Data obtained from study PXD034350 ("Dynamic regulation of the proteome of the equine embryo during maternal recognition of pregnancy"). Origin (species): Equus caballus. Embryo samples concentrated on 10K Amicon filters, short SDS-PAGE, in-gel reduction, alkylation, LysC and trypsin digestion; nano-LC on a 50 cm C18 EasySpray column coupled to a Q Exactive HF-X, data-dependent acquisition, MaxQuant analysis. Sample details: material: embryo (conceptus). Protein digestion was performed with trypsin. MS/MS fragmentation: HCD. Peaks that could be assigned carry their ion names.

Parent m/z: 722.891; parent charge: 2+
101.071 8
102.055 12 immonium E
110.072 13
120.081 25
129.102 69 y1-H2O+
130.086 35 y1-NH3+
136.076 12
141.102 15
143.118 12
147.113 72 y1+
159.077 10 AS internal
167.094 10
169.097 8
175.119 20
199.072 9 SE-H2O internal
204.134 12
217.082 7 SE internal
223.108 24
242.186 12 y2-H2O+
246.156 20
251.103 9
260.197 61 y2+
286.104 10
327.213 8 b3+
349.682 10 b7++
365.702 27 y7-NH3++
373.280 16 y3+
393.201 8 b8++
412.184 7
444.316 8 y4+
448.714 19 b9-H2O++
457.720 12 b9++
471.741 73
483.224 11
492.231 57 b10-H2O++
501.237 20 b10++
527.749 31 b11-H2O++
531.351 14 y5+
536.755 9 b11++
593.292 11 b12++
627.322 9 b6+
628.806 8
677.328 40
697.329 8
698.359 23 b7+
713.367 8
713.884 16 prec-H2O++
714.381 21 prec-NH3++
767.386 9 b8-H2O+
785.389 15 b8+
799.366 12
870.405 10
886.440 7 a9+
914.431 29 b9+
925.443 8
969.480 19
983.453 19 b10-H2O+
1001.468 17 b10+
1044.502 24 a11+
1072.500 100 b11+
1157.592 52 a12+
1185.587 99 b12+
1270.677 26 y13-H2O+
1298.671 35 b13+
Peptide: RAVAGD(+57.02)ASESALLK (0.70) / none of these (0.30)